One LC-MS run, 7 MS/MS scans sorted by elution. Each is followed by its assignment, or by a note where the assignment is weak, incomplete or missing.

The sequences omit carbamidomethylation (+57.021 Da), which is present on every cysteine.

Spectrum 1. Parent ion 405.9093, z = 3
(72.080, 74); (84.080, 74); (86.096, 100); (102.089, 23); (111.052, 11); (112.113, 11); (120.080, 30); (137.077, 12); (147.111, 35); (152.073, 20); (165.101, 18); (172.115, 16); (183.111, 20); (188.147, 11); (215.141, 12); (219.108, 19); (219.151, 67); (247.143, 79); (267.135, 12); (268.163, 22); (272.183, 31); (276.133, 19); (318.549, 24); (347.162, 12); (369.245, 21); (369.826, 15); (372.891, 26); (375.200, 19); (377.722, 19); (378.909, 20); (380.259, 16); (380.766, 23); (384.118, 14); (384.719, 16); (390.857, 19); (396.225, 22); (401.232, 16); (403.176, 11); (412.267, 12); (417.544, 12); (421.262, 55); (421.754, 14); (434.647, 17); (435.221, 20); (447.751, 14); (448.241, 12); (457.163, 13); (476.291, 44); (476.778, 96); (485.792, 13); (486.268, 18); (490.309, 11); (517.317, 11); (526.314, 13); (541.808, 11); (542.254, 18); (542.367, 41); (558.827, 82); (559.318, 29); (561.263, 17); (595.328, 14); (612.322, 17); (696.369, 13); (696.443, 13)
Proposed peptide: VFQADLPGLKK (90%)
Peak assignments:
86.096: L/I immonium
476.778: y9-NH3^2
558.827: y10^2
247.143: b2
72.080: V immonium
84.080: K-NH3 immonium
219.151: a2
421.262: y8^2
476.291: y9-H2O^2
542.367: y5
147.111: y1
120.080: F immonium
268.163: int(LPG)
276.133: int(FQ)
375.200: b3
561.263: b5

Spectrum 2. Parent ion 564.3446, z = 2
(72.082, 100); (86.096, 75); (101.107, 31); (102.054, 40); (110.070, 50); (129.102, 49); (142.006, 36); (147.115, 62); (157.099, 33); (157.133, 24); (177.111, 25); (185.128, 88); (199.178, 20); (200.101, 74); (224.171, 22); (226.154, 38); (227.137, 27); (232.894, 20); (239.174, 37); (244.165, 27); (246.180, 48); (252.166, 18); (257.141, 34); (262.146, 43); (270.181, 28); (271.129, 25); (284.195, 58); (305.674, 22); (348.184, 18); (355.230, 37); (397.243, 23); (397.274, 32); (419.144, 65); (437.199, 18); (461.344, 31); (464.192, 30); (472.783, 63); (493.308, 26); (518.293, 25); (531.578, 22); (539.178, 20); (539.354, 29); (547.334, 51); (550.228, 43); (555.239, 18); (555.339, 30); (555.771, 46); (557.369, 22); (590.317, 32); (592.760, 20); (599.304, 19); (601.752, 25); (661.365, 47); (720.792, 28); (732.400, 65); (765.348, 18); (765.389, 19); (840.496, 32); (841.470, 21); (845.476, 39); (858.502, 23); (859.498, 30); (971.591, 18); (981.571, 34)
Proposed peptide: [+27.9949]-KISNLNAIVK (15%) or K[+27.9949]ISNLNAIVK (10%)
Peak assignments, taking the likeliest candidate:
72.082: V immonium
86.096: L/I immonium
147.115: y1
284.195: int(AIV)
129.102: a1
246.180: y2
981.571: b9
157.099: b1
840.496: y8-H2O
101.107: K immonium
555.339: precursor-H2O^2
270.181: b2
858.502: y8
841.470: y8-NH3
971.591: y9
252.166: b2-H2O

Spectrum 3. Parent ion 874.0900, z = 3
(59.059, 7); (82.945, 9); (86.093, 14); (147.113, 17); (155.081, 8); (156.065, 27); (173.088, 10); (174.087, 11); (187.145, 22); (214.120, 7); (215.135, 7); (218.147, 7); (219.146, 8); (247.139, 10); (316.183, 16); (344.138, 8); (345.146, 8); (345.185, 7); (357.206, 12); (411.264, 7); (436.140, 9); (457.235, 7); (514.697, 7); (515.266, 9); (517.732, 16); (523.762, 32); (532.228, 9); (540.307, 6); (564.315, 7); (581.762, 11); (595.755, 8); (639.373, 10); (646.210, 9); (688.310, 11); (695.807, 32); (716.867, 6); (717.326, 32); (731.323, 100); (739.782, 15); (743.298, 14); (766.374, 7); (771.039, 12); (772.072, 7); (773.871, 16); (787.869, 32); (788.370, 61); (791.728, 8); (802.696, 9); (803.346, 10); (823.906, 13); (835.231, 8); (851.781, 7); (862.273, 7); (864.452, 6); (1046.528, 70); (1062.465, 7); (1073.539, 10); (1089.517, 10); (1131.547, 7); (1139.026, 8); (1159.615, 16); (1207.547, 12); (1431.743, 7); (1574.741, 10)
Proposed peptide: no reliable match

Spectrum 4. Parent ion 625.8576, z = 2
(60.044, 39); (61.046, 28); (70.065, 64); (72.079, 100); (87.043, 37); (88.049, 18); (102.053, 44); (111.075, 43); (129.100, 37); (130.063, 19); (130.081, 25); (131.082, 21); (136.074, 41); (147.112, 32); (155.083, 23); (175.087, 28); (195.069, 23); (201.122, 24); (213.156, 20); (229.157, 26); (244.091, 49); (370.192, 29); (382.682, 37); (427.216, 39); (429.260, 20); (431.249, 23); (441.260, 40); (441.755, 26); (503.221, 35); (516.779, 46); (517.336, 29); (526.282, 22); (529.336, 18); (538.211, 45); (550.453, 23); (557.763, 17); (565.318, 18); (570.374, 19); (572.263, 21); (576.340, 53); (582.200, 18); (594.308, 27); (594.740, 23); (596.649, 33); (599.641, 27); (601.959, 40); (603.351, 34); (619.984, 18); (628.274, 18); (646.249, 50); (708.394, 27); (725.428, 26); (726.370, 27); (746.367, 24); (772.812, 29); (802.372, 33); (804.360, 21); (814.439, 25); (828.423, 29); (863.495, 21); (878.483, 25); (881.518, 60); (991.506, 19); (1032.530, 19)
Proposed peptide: [+27.9949]-IVEGVLSHQLK (80%)
Peak assignments:
72.079: V immonium
881.518: y8
102.053: E immonium
441.260: y8^2
60.044: S immonium
427.216: b4
129.100: y1-H2O
147.112: y1
370.192: b3
708.394: b7-H2O
725.428: y6
526.282: b5
863.495: y8-H2O
213.156: a2
991.506: b9

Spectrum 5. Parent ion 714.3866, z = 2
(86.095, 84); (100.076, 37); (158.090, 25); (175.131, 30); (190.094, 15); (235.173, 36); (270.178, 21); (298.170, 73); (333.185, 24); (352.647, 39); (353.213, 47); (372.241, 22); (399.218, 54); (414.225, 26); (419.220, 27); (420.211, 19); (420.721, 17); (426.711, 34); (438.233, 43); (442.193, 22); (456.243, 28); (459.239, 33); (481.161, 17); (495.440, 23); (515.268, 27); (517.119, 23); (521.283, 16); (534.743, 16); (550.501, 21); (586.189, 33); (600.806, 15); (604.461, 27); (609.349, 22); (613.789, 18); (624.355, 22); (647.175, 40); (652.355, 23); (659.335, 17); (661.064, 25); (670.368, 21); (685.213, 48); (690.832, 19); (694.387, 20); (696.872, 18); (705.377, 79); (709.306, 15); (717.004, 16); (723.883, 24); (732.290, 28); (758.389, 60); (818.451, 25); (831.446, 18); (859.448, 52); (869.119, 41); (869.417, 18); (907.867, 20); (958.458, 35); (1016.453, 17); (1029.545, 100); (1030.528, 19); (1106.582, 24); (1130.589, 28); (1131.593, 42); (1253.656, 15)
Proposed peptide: [+27.9949]-VGLTGLTVAEHFR (90%)
Peak assignments:
1029.545: y9
86.095: L/I immonium
705.377: precursor-H2O^2
298.170: b3
758.389: y6
399.218: b4
859.448: y7
438.233: b5-H2O
100.076: a1
459.239: y3
456.243: b5
1130.589: y10
515.268: y9^2
158.090: y1-NH3
1106.582: b11
652.355: b7-H2O
270.178: a3
670.368: b7
659.335: y5
1253.656: b12

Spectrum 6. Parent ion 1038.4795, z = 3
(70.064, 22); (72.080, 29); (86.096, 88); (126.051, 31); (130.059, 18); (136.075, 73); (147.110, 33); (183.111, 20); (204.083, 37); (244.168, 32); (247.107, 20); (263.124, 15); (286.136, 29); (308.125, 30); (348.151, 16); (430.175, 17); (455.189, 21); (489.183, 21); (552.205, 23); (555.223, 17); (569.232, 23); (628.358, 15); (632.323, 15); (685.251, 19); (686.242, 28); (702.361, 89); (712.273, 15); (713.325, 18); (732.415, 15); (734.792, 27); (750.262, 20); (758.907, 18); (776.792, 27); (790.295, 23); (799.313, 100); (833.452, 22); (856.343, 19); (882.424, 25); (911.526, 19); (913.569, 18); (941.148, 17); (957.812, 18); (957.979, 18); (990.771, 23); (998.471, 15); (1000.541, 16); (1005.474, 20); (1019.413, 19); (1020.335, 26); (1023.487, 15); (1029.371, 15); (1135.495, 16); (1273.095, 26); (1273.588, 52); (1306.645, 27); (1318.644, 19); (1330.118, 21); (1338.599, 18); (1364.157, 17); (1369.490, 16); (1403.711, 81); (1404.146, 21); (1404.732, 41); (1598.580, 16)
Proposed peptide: SGYFNPEMEEYVEIPSDTGITFNVQPK and a sodium ion in place of a proton (+21.982 Da), position not fixed by the fragments (40%)
Peak assignments:
702.361: y13^2
86.096: L/I immonium
1403.711: y13
136.075: Y immonium
1273.588: y22^2 M+1
147.110: y1
244.168: y2
308.125: b3
72.080: V immonium
1306.645: y12
1273.095: y22^2
569.232: b5
552.205: b5-NH3
70.064: P immonium
833.452: y7
1330.118: y23^2
455.189: b4
758.907: y14^2
1369.490: b11
732.415: y6

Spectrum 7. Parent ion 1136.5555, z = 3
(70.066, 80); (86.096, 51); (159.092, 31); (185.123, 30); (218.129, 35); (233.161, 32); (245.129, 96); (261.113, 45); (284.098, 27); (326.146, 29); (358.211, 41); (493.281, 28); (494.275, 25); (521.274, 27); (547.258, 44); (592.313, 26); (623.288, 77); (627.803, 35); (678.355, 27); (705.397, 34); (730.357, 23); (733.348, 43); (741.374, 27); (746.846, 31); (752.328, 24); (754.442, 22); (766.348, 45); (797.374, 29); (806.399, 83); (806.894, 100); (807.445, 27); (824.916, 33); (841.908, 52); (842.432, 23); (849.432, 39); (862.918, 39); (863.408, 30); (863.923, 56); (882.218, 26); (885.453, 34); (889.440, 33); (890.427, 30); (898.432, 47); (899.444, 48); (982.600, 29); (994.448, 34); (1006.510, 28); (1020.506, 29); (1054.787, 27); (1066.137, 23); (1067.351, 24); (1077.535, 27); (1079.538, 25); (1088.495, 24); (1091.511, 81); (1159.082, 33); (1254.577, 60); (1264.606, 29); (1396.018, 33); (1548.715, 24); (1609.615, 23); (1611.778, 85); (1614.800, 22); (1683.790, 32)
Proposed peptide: TGWDTPIHVDAASGGFIAPFLYPELEWDFR (90%)
Peak assignments:
806.894: y12^2 M+1
1611.778: y12
806.399: y12^2
1091.511: y8
70.066: P immonium
623.288: y4
1254.577: y9
841.908: y13^2
86.096: L/I immonium
733.348: b15^2
358.211: int(PFL)
627.803: y9^2
994.448: y7
889.440: y14-H2O^2
1159.082: b22^2
159.092: W immonium
890.427: b8-H2O
863.408: b17^2
1020.506: y17-NH3^2
1264.606: b12
521.274: int(PFLY)
1077.535: b21^2
752.328: y5

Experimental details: Taxonomy: Morus alba. Sample details: material: suspension culture cells; extract: total protein, phenol extraction, tryptic digest; time: 24 h. Digestion protease: trypsin. The instrument was 6550 iFunnel Q-TOF LC/MS, and the fragmentation method was CID.